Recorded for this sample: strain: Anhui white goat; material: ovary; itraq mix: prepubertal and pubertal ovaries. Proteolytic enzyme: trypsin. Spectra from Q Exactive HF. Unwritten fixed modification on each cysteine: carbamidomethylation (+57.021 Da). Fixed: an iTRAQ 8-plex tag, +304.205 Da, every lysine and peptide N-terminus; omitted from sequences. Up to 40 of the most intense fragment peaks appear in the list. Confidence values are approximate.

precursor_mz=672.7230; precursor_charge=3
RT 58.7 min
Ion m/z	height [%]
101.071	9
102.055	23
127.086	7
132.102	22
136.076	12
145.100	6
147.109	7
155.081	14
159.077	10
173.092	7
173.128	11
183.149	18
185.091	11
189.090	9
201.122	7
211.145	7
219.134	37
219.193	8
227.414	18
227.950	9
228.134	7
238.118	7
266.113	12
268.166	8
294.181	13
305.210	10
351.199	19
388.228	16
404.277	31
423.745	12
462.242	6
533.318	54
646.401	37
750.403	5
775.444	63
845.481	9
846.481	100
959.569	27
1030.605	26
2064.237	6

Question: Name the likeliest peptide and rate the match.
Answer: VEIEAIAVQGPLTTASL
Probability correct: 99%
Not ruled out: n/a

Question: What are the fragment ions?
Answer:
101.071: imm. Q
102.055: imm. E
127.086: internal GP-CO
132.102: y1
155.081: internal GP
159.077: internal AS
173.092: internal TA
201.122: y2-H2O
219.134: y2
228.134: internal VQ
305.210: cleaved tag
404.277: b1
533.318: b2
646.401: b3
775.444: b4
846.481: b5
959.569: b6
1030.605: b7

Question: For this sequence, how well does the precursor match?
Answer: Referenced to the computed m/z of 672.7225, the error is +0.7 ppm.

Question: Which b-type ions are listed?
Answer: b1, b2, b3, b4, b5, b6 and b7.

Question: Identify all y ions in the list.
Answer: y1 and y2.